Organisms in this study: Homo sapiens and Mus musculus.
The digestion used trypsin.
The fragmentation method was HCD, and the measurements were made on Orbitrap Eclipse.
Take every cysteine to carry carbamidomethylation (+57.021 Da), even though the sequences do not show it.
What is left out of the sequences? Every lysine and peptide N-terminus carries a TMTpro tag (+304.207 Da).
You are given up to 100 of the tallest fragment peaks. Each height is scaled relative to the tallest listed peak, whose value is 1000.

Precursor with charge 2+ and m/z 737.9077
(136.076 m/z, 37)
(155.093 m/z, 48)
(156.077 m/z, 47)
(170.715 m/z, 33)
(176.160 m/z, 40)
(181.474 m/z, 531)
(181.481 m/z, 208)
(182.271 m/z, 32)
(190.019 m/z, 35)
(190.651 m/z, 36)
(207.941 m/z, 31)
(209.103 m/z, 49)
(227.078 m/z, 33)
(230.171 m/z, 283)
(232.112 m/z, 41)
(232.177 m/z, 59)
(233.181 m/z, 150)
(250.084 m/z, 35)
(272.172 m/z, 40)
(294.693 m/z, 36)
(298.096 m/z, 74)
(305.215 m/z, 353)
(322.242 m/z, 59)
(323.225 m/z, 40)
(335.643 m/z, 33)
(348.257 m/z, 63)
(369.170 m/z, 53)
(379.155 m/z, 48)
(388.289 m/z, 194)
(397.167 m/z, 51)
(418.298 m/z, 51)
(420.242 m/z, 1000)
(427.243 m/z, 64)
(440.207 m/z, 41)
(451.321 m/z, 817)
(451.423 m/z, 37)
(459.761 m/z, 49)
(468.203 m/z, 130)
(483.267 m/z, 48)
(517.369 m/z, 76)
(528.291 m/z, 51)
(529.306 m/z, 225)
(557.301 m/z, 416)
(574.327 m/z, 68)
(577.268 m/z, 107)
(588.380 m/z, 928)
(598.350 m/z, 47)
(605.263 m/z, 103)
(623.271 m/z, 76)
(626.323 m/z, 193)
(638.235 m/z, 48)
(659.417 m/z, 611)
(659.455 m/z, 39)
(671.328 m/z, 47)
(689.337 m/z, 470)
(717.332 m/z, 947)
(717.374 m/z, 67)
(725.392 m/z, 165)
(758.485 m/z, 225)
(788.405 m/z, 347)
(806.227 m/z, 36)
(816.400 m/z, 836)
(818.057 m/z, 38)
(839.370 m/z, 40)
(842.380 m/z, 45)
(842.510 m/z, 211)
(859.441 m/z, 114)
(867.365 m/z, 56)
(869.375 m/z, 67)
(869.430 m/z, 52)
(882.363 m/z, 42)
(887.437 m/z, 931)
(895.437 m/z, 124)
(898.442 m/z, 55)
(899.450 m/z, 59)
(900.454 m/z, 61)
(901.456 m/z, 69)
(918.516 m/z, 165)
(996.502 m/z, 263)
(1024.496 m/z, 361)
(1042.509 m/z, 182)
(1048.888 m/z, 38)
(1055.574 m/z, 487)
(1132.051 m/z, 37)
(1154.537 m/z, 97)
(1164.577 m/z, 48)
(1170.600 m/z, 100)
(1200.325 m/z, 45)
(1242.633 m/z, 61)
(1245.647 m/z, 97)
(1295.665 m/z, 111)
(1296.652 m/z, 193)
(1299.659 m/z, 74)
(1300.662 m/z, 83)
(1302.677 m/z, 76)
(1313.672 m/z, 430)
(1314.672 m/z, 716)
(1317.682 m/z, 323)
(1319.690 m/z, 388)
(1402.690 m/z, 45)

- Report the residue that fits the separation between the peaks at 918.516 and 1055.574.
  The gap is 137.058, which matches histidine (H), residue mass 137.059.

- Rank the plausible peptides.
  DHCVAHK - 99%

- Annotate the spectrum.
  420.24 (b1); 717.33 (b3); 887.44 (b5); 588.38 (y2); 816.40 (b4); 451.32 (y1); 659.42 (y3); 1055.57 (y6); 689.34 (a3); 557.30 (b2); 1024.50 (b6); 305.22 (cleaved tag); 788.41 (a4); 996.50 (a6); 529.31 (a2); 758.49 (y4); 918.52 (y5); 468.20 (int. HCVA); 859.44 (a5); 298.10 (int. HC); 869.43 (b5-H2O); 528.29 (y6²⁺); 397.17 (int. HCV); 459.76 (y5²⁺); 209.10 (int. AH)

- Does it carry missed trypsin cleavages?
  Missed cleavages: none.